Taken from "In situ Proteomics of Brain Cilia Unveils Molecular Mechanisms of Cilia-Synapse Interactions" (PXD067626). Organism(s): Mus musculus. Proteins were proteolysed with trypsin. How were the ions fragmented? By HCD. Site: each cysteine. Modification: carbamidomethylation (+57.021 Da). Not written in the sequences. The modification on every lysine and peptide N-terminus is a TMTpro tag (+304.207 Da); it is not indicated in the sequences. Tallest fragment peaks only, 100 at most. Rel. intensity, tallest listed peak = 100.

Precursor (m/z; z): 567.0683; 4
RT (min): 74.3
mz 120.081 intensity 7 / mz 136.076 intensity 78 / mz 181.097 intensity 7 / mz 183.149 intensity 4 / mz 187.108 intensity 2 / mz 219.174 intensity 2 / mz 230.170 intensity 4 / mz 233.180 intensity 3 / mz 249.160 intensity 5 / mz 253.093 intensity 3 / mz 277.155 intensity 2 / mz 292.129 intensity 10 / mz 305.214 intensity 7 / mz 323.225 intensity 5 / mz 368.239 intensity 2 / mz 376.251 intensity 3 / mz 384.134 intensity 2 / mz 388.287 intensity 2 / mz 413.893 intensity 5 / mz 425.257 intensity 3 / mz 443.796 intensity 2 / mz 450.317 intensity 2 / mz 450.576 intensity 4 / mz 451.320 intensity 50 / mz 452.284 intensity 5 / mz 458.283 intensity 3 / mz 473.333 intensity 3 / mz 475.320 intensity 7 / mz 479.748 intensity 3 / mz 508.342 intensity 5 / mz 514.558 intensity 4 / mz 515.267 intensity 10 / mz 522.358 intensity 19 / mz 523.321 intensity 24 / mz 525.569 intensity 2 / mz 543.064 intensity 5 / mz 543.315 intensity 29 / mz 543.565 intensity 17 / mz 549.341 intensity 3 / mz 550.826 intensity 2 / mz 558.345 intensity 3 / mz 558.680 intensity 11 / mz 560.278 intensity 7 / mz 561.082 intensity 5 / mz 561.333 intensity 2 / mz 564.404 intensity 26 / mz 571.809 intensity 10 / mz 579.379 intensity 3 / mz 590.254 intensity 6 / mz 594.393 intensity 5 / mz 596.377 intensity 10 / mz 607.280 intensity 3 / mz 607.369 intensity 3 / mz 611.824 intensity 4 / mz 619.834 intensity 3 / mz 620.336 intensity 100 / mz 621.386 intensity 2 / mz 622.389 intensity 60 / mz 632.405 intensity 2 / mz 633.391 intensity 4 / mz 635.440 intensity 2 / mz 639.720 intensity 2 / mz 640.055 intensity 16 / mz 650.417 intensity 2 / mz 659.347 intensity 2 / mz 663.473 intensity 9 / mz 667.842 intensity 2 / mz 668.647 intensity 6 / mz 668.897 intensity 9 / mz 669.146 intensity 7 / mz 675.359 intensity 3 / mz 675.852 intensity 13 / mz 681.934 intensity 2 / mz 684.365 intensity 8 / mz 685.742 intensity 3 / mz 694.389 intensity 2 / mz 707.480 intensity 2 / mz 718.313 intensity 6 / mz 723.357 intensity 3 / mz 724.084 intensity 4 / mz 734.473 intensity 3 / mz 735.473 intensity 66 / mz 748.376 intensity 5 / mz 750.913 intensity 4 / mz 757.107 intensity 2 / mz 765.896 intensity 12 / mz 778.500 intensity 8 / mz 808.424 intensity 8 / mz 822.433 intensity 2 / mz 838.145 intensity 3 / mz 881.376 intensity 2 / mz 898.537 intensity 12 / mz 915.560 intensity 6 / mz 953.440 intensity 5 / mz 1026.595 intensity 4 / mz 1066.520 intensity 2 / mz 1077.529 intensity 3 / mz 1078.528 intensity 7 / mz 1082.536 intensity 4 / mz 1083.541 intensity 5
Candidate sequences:
#1 FAVLYQPLAGNDQAK with a sodium ion in place of a proton (+21.982 Da); the site is not settled	90%
From protein: Receptor-type tyrosine-protein phosphatase zeta (Ptprz1, B9EKR1)
Protein positions: 346-360
Organism: Mus musculus
Observed mass: 2264.244 Da
Matched peaks: immonium F 120.08, immonium Y 136.08, internal LY-CO 249.16, internal LY 277.16, internal YQ 292.13, cleaved tag 305.21, y1 451.32, b1 452.28, y6++ 479.75, y7++ 515.27, y2 522.36, b2 523.32, y8++ 571.81, internal PLAGND(+21.98) 590.25, a3 594.39, y9-NH3++ 611.82, y9++ 620.34, b3 622.39, y3-H2O 632.41, y3-NH3 633.39, y3 650.42, y10-H2O++ 675.36, y10-NH3++ 675.85, y10++ 684.37, a4 707.48, b4 735.47, y11++ 765.90, y12++ 822.43, b5 898.54, b6 1026.60